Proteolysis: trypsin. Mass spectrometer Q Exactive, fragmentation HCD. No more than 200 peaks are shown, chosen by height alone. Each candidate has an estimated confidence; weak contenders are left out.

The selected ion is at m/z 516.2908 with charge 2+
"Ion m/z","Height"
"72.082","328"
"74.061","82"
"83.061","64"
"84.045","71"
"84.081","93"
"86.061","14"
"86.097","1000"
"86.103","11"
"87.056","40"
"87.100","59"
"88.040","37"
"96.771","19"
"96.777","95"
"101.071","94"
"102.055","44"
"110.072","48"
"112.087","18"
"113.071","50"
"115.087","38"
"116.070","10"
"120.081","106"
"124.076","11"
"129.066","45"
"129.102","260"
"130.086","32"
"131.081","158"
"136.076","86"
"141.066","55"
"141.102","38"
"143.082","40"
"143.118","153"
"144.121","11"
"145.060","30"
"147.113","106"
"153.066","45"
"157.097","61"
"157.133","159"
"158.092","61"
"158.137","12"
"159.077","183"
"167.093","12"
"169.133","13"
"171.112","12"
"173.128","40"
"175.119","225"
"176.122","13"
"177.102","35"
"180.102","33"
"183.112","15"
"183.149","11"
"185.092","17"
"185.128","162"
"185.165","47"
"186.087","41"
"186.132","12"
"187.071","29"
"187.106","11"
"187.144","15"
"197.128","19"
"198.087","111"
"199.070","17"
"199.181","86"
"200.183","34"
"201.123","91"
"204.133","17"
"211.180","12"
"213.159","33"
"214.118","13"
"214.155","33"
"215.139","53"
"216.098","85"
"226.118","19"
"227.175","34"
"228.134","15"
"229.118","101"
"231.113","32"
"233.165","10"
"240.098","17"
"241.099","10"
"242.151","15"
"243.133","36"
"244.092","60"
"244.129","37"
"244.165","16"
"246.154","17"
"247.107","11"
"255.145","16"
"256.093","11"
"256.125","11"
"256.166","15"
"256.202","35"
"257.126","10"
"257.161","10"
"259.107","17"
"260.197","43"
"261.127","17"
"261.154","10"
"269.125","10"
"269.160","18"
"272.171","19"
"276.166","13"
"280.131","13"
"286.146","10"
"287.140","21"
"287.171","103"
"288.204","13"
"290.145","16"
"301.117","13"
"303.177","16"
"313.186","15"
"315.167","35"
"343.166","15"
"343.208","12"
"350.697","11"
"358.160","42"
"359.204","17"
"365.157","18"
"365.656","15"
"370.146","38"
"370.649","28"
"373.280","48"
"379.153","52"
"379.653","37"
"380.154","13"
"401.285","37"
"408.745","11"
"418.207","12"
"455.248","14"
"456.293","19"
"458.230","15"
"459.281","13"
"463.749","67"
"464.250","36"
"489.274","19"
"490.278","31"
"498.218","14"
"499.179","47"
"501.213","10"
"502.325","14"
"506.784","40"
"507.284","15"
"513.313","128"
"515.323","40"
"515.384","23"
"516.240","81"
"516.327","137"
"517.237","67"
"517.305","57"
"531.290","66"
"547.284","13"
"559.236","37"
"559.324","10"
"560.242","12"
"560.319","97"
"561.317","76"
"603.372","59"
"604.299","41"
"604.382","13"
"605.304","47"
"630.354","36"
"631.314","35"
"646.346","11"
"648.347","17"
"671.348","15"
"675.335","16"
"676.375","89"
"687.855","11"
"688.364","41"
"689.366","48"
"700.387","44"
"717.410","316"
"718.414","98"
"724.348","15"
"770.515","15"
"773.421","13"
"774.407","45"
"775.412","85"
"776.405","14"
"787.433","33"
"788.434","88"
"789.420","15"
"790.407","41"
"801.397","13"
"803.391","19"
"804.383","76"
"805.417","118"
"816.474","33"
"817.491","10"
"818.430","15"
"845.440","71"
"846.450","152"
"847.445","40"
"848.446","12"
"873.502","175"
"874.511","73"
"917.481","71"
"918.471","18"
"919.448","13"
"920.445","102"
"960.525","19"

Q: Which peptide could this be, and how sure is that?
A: ASGVNTELLK
Conf.: 0.99

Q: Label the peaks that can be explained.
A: 72.082 [immonium V], 74.061 [immonium T], 84.045 [immonium E-H2O], 84.081 [immonium K-NH3], 86.097 [immonium L/I], 87.056 [immonium N], 87.100 [immonium L/I isotope], 102.055 [immonium E], 129.102 [y1-H2O], 130.086 [y1-NH3], 131.081 [a2], 141.066 [b2-H2O], 147.113 [y1], 159.077 [b2], 198.087 [b3-H2O], 216.098 [b3], 226.118 [internal SGV-H2O], 244.129 [internal SGV], 260.197 [y2], 287.171 [a4], 315.167 [b4], 350.697 [y6-NH3++], 373.280 [y3], 408.745 [y7++], 502.325 [y4], 603.372 [y5], 700.387 [y6-NH3], 717.410 [y6], 718.414 [y6 isotope], 816.474 [y7], 873.502 [y8], 874.511 [y8 isotope], 960.525 [y9]
Probable second peptide in the scan: IDEYGPIAR, 2+, precursor 517.27. Ions: 175.119 [y1], 229.118 [b2], 246.154 [y2], 358.160 [b3], 456.293 [y4], 513.313 [y5], 676.375 [y6], 805.417 [y7], 920.445 [y8]